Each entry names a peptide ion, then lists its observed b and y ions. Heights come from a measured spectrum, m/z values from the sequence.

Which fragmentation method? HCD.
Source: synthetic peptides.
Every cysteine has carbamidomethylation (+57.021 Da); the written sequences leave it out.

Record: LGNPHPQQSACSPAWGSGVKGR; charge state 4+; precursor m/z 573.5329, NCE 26
171.1128 (int. 15) = b2
175.1190 (int. 2) = y1
232.1404 (int. 2) = y2
285.1557 (int. 11) = b3
330.6930 (int. 2) = y7^2
338.8542 (int. 4) = y10^3
360.2354 (int. 2) = y3
367.8648 (int. 3) = y11^3
372.6930 (int. 3) = b7^2
421.2084 (int. 4) = y12^3
423.7327 (int. 7) = y8^2
436.7223 (int. 6) = b8^2
444.8874 (int. 1) = y13^3
459.2512 (int. 3) = y9^2
480.2383 (int. 6) = b9^2
507.7776 (int. 45) = y10^2
515.7569 (int. 7) = b10^2
516.3253 (int. 2) = y5
519.2674 (int. 7) = b5
551.2936 (int. 26) = y11^2
559.2705 (int. 3) = y16^3
591.6214 (int. 21) = y17^3
595.7722 (int. 3) = b11^2
603.3573 (int. 4) = y6
631.3090 (int. 45) = y12^2
637.3077 (int. 22) = y18^3
639.2882 (int. 4) = b12^2
660.3787 (int. 17) = y7
666.8275 (int. 13) = y13^2
669.6586 (int. 49) = y19^3
707.6730 (int. 25) = y20^3
710.3435 (int. 11) = y14^2
726.6801 (int. 100) = y21^3
744.3787 (int. 3) = b7
774.3728 (int. 9) = y15^2
846.4581 (int. 8) = y8
872.4373 (int. 2) = b8
886.9285 (int. 17) = y17^2
917.4952 (int. 3) = y9
955.4579 (int. 1) = y18^2
959.4694 (int. 2) = b9
1014.5479 (int. 7) = y10
1030.5065 (int. 4) = b10
1101.5800 (int. 2) = y11
1277.5691 (int. 1) = b12

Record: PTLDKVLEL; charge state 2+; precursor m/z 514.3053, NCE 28
132.1019 (int. 36) = y1
199.1077 (int. 65) = b2
261.1445 (int. 14) = y2
312.1918 (int. 6) = b3
374.2286 (int. 10) = y3
384.2367 (int. 14) = b7^2
427.2187 (int. 18) = b4
448.7580 (int. 37) = b8^2
555.3137 (int. 20) = b5
601.3920 (int. 8) = y5
654.3821 (int. 27) = b6
716.4189 (int. 47) = y6
767.4662 (int. 40) = b7
829.5029 (int. 100) = y7
896.5088 (int. 29) = b8
930.5506 (int. 93) = y8

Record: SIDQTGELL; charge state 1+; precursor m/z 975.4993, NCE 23
201.1234 (int. 3) = b2
316.1503 (int. 3) = b3
444.2089 (int. 10) = b4
532.2977 (int. 31) = y5
545.2566 (int. 37) = b5
602.2780 (int. 12) = b6
660.3563 (int. 11) = y6
731.3206 (int. 68) = b7
775.3832 (int. 22) = y7
844.4047 (int. 100) = b8

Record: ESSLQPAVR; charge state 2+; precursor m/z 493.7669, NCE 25
175.1190 (int. 4) = y1
217.0819 (int. 4) = b2
274.1874 (int. 1) = y2
285.6715 (int. 2) = y5^2
304.1139 (int. 4) = b3
342.2136 (int. 1) = y6^2
345.2245 (int. 2) = y3
417.1980 (int. 2) = b4
442.2773 (int. 100) = y4
545.2566 (int. 2) = b5
570.3358 (int. 27) = y5
683.4199 (int. 6) = y6
770.4519 (int. 12) = y7
857.4839 (int. 2) = y8

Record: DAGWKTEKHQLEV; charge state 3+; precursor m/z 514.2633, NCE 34
118.0863 (int. 100) = y1
187.0713 (int. 70) = b2
244.0928 (int. 6) = b3
247.1288 (int. 7) = y2
360.2129 (int. 2) = y3
430.1721 (int. 8) = b4
488.2715 (int. 3) = y4
492.2614 (int. 2) = y8^2
527.2593 (int. 7) = b9^2
556.3090 (int. 11) = y9^2
558.2671 (int. 2) = b5
591.2885 (int. 25) = b10^2
625.3304 (int. 11) = y5
647.8306 (int. 19) = b11^2
649.3486 (int. 3) = y10^2
659.3148 (int. 2) = b6
677.8593 (int. 21) = y11^2
712.3519 (int. 18) = b12^2
753.4254 (int. 4) = y6
788.3574 (int. 4) = b7
882.4680 (int. 2) = y7
916.4523 (int. 1) = b8
983.5156 (int. 6) = y8
1111.6106 (int. 2) = y9

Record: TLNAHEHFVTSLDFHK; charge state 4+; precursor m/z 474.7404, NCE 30
147.1128 (int. 51) = y1
215.1390 (int. 43) = b2
216.1237 (int. 22) = y3^2
273.6372 (int. 4) = y4^2
284.1717 (int. 59) = y2
329.1819 (int. 3) = b3
330.1792 (int. 11) = y5^2
365.1941 (int. 4) = y9^3
373.6952 (int. 3) = y6^2
402.1934 (int. 16) = b7^2
424.2191 (int. 7) = y7^2
431.2401 (int. 45) = y3
473.7533 (int. 5) = y8^2
475.7276 (int. 28) = b8^2
525.2618 (int. 16) = b9^2
546.2671 (int. 58) = y4
561.2742 (int. 33) = y14^3
575.7856 (int. 5) = b10^2
619.3016 (int. 5) = b11^2
659.3511 (int. 26) = y5
746.3832 (int. 54) = y6
748.8677 (int. 13) = y12^2
784.3862 (int. 5) = y13^2
803.3795 (int. 17) = b7
847.4308 (int. 100) = y7
946.4993 (int. 19) = y8
950.4479 (int. 5) = b8

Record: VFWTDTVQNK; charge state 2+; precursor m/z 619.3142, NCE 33
147.1128 (int. 10) = y1
247.1441 (int. 35) = b2
261.1557 (int. 33) = y2
389.2143 (int. 41) = y3
433.2234 (int. 6) = b3
488.2827 (int. 17) = y4
496.2458 (int. 4) = y8^2
534.2711 (int. 2) = b4
589.3304 (int. 36) = y5
704.3574 (int. 53) = y6
750.3457 (int. 1) = b6
805.4050 (int. 100) = y7
991.4843 (int. 73) = y8
1138.5527 (int. 8) = y9

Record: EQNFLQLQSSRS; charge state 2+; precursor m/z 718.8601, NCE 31
258.1085 (int. 38) = b2
262.1510 (int. 7) = y2
349.1830 (int. 14) = y3
372.1514 (int. 17) = b3
436.2150 (int. 44) = y4
519.2198 (int. 11) = b4
564.2736 (int. 57) = y5
677.3577 (int. 67) = y6
805.4163 (int. 100) = y7
918.5003 (int. 71) = y8
1065.5687 (int. 25) = y9
1179.6117 (int. 45) = y10

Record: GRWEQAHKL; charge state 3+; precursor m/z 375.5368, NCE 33
132.1019 (int. 12) = y1
199.1315 (int. 8) = y3^2
214.1299 (int. 100) = b2
234.6501 (int. 5) = y4^2
260.1969 (int. 58) = y2
265.1295 (int. 4) = b4^2
397.2558 (int. 38) = y3
400.2092 (int. 53) = b3
468.2929 (int. 20) = y4
497.2543 (int. 8) = b8^2
529.2518 (int. 90) = b4
657.3104 (int. 28) = b5
728.3475 (int. 18) = b6
865.4064 (int. 6) = b7

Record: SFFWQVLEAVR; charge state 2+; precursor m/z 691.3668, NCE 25
175.1190 (int. 22) = y1
235.1077 (int. 44) = b2
345.2245 (int. 25) = y3
382.1761 (int. 48) = b3
474.2671 (int. 31) = y4
500.7823 (int. 12) = y8^2
568.2554 (int. 12) = b4
574.3166 (int. 22) = y9^2
587.3511 (int. 41) = y5
686.4196 (int. 67) = y6
814.4781 (int. 100) = y7
908.4665 (int. 8) = b7
1000.5574 (int. 73) = y8
1147.6259 (int. 17) = y9